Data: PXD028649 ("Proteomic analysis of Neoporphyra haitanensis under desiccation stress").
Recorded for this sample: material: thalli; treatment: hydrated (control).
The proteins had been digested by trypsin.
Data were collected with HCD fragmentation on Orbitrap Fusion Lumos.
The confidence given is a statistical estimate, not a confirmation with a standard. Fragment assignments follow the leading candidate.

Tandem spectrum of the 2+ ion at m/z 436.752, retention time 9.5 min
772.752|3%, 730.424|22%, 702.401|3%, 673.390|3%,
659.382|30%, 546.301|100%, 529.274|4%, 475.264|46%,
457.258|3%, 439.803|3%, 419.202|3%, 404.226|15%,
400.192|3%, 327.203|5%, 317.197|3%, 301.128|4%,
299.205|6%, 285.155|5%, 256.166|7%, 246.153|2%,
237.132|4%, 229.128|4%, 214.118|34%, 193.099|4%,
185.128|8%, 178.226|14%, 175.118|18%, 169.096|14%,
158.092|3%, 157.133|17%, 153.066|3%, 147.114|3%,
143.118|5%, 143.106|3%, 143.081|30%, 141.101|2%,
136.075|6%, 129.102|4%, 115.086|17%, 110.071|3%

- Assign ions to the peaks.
  175.118 -> y1 +R | 246.153 -> y2 +A | 317.197 -> y3 +A | 404.226 -> y4 +S | 475.264 -> y5 +A | 546.301 -> y6 +A | 659.382 -> y7 +L | 730.424 -> y8 +A | 143.081 -> b2 +AA | 214.118 -> b3 +A | 327.203 -> b4 +L | 158.092 -> y1-NH3 | 229.128 -> y2-NH3 | 457.258 -> y5-H2O | 529.274 -> y6-NH3 | 115.086 -> a2 | 157.133 -> internal AL-CO | 185.128 -> internal AL | 256.166 -> internal AAL

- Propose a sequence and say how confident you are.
  AAALAASAAR
Confidence in the match: very strong, 99%

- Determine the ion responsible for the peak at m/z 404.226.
  The ion y4 gives the peak at m/z 404.226; it corresponds to the last 4 residues (SAAR), charge 1+.

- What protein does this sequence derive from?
  Uncharacterized protein (I4F81_007193, A0ACC3C3T7, Pyropia yezoensis), residues 645 to 654.

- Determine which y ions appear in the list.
  y1, y2, y3, y4, y5, y6, y7 and y8.

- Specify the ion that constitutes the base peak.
  It is y6 at m/z 546.301: the last 6 residues (AASAAR), charge 1+.